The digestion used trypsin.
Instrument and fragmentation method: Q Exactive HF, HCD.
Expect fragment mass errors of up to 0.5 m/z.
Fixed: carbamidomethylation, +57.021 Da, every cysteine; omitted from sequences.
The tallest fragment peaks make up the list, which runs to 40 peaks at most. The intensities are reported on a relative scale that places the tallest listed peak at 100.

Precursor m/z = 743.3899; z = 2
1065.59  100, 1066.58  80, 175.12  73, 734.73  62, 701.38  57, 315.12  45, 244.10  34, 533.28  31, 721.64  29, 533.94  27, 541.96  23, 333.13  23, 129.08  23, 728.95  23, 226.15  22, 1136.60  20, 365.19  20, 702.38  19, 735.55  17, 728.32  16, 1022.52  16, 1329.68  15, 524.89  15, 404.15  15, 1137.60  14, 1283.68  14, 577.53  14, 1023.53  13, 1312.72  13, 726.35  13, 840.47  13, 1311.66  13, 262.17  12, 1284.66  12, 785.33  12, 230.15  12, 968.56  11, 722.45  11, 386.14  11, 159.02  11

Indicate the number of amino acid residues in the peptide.
Length: 14 residues.

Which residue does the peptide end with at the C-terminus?
R (arginine).

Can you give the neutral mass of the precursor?
It comes to 1484.765 Da, via (m/z − 1.00728) × 2.

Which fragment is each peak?
y1 (175.12), y6 (701.38), y10(2+) (577.53), b3 (262.17), b4 (333.13), b8 (785.33), y7-17 (840.47), y8-17 (968.56), y10-17 (1136.60), b3-18 (244.10), b4-18 (315.12), b5-18 (386.14), a13 (1283.68), b5 or y3 (404.15), y9(2+) or b11(2+) (541.96), y9-17 or b11-17 (1065.59), y12 or b13 (1311.66), precursor-18(2+) (734.73), y6+i (702.38), y10-17+i (1137.60)

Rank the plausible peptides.
1. SSSAAPQRPISTQR: high, 99%

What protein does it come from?
Microtubule-associated protein RP/EB family member 1 (MAPRE1, Q15691), residues 155 to 168.

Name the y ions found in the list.
y1, y6 and y10.

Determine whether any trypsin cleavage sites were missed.
None present.

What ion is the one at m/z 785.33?
m/z 785.33 is due to b8, that is, the first 8 residues (SSSAAPQR), charge 1+.